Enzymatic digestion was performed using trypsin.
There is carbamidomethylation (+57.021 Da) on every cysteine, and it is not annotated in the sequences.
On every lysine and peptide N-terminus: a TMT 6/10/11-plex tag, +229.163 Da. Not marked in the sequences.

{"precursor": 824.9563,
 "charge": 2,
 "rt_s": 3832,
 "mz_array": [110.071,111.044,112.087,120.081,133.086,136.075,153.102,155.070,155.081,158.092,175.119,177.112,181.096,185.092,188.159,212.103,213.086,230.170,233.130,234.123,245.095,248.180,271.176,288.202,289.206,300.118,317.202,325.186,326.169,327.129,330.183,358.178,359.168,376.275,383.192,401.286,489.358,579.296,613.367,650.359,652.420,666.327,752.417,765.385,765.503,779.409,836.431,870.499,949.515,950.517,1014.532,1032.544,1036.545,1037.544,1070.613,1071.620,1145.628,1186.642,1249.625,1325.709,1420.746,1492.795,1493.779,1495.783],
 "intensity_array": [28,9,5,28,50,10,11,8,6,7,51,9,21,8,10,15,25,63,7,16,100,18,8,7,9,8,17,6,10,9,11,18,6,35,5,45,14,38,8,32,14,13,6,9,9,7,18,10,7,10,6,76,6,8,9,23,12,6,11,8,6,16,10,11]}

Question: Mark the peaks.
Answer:
112.09 → immonium R-NH3
120.08 → immonium F
158.09 → y1-NH3
175.12 → y1
230.17 → intact tag
271.18 → y2-NH3
288.20 → y2
289.21 → a1
300.12 → int SPD
317.20 → b1
326.17 → int PDI
401.29 → y3
579.30 → b3
613.37 → y5
666.33 → b4
779.41 → b5
836.43 → b6
870.50 → y8
949.52 → b7
1036.55 → b8
1037.54 → b8 13C
1070.61 → y10

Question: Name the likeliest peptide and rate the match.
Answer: SFDSLGLSPDILR (99%)

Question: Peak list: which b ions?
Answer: b1, b3, b4, b5, b6, b7 and b8.

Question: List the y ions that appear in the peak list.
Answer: y1, y2, y3, y5, y8 and y10.

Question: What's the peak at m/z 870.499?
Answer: The peak at m/z 870.499 comes from y8, that is, the last 8 residues (GLSPDILR), charge 1+.